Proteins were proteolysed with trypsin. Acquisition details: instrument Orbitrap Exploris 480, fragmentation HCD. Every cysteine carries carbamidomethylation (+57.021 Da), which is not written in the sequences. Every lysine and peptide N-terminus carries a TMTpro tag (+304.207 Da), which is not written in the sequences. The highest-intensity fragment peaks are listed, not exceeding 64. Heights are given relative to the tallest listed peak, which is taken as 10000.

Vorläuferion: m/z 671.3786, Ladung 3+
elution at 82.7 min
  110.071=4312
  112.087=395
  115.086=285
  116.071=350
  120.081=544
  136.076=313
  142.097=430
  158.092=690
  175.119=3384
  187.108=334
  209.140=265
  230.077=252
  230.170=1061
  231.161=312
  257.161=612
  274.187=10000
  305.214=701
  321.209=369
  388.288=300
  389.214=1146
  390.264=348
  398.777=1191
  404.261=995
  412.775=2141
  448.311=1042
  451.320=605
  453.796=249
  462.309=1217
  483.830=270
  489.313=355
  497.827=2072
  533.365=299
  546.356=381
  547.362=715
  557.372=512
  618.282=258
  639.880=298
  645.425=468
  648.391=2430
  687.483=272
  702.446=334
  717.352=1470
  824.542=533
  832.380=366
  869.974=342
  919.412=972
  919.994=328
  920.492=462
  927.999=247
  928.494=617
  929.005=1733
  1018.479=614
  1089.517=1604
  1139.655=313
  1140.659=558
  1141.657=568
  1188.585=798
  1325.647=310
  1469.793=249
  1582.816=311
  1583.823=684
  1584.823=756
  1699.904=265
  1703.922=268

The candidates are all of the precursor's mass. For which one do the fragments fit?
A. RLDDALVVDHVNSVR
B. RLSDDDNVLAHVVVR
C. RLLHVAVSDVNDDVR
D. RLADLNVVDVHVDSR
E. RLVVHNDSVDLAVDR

Answer C: RLLHVAVSDVNDDVR. For the b and y ions, the match counts are 4 for A, 4 for B, 20 for C, 3 for D and 3 for E.

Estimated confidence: almost certain
Annotated peaks: {"imm H": 110.07, "imm R-NH3": 112.09, "y1-NH3": 158.09, "y1": 175.12, "internal VS": 187.11, "internal ND": 230.08, "b1++": 231.16, "y2-NH3": 257.16, "y2": 274.19, "intact tag": 305.21, "y3": 389.21, "b4-NH3++": 404.26, "b4++": 412.78, "b5-NH3++": 453.80, "b5++": 462.31, "b6-NH3++": 489.31, "b6++": 497.83, "b7++": 547.36, "b2-NH3": 557.37, "y5": 618.28, "b9-NH3++": 639.88, "b9++": 648.39, "b3": 687.48, "y6": 717.35, "b4": 824.54, "y7": 832.38, "b13++": 869.97, "y8": 919.41, "y9": 1018.48, "y10": 1089.52, "y11": 1188.59, "y12": 1325.65}